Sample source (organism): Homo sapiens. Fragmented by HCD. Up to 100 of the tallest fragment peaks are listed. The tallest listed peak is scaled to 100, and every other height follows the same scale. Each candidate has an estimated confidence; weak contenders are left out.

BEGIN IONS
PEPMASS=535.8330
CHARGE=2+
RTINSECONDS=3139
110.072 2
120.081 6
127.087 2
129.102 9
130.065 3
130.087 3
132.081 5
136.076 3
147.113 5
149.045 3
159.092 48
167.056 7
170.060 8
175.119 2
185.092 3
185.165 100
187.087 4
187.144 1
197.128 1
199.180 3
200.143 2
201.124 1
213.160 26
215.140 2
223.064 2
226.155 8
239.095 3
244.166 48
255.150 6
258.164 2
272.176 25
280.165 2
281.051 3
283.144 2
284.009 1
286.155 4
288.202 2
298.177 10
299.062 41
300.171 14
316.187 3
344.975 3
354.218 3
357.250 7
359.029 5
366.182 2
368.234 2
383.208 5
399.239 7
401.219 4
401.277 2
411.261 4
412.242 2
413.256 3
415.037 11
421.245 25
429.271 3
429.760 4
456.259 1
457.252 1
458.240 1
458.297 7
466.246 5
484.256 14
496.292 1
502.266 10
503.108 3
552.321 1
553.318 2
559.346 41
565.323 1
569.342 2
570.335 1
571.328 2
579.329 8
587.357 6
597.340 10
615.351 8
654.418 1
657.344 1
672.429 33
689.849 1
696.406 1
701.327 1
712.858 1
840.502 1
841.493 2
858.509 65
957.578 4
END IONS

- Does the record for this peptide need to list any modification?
  Negative.

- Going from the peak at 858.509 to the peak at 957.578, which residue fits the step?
  It works out to 99.069, which fits valine (V) (residue mass 99.068).

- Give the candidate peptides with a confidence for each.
  LVWITTLPK
Reliability: near certain, 99%

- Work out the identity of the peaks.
  129.102 [y1-H2O+], 130.087 [y1-NH3+], 147.113 [y1+], 159.092 [imm. W], 185.165 [a2+], 187.144 [int. IT-CO], 197.128 [int. IT-H2O], 213.160 [b2+], 215.140 [int. IT], 226.155 [y2-H2O+], 244.166 [y2+], 272.176 [int. WI-CO], 286.155 [int. VW], 298.177 [int. ITT-H2O], 300.171 [int. WI], 316.187 [int. ITT], 357.250 [y3+], 383.208 [int. WIT-H2O], 399.239 [b3+], 401.219 [int. WIT], 421.245 [y7-NH3++], 429.271 [int. ITTL], 429.760 [y7++], 458.297 [y4+], 502.266 [int. WITT], 559.346 [y5+], 654.418 [y6-H2O+], 672.429 [y6+], 696.406 [b6-H2O+], 840.502 [y7-H2O+], 858.509 [y7+], 957.578 [y8+]

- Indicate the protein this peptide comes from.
  Probable ATP-dependent RNA helicase DDX23 (DDX23, Q9BUQ8), residues 450 to 458.